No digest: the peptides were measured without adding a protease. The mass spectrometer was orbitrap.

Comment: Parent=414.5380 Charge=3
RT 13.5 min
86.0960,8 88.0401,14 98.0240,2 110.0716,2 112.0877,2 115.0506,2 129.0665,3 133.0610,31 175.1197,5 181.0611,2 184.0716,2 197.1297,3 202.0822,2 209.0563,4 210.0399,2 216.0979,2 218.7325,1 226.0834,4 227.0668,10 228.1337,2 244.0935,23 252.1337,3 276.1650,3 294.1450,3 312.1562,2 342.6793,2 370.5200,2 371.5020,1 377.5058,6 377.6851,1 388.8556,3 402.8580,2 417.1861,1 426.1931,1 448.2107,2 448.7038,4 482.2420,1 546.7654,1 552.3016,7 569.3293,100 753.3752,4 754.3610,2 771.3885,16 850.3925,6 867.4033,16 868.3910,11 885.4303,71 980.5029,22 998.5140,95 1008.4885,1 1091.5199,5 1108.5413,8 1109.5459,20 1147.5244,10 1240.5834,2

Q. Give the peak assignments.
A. 86.0960: Imm-L/I, 88.0401: a1, 110.0716: Imm-H, 112.0877: Imm-R-NH3, 175.1197: y1, 184.0716: int. NS-H2O, 202.0822: int. NS, 216.0979: a2, 226.0834: b2-H2O, 227.0668: b2-NH3, 228.1337: int. IN, 244.0935: b2, 276.1650: y2, 342.6793: y5++, 377.6851: y6-NH3++, 552.3016: y4-NH3, 569.3293: y4, 753.3752: y6-H2O, 754.3610: y6-NH3, 771.3885: y6, 885.4303: y7, 980.5029: y8-H2O, 998.5140: y8, 1109.5459: y9-NH3

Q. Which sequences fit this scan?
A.
1. DQINSDHRTR (99%)